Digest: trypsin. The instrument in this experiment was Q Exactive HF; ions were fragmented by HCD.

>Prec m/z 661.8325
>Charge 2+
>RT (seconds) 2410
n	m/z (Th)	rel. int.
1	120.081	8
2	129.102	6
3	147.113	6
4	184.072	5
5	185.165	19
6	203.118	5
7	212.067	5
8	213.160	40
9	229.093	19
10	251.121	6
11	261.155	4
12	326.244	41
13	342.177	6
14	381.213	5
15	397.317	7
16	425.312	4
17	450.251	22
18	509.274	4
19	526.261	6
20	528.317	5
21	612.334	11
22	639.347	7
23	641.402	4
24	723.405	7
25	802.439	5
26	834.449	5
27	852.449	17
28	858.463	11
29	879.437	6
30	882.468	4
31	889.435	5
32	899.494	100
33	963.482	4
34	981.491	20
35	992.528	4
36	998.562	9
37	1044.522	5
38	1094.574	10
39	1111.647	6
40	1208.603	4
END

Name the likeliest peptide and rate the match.
NNLEETIQSFK (99%)

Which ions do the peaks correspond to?
147.113  y1
381.213  y3
509.274  y4
723.405  y6
852.449  y7
981.491  y8
1094.574  y9
1208.603  y10
229.093  b2
342.177  b3
129.102  y1-H2O
963.482  y8-H2O
212.067  b2-NH3
120.081  imm F
Probably co-isolated: LVLVPGSGQVINK/2 at m/z 662.40, with b2 213.160, y2 261.155, b3 326.244, b4 425.312, y8 802.439, y9 899.494, y10 998.562, y11 1111.647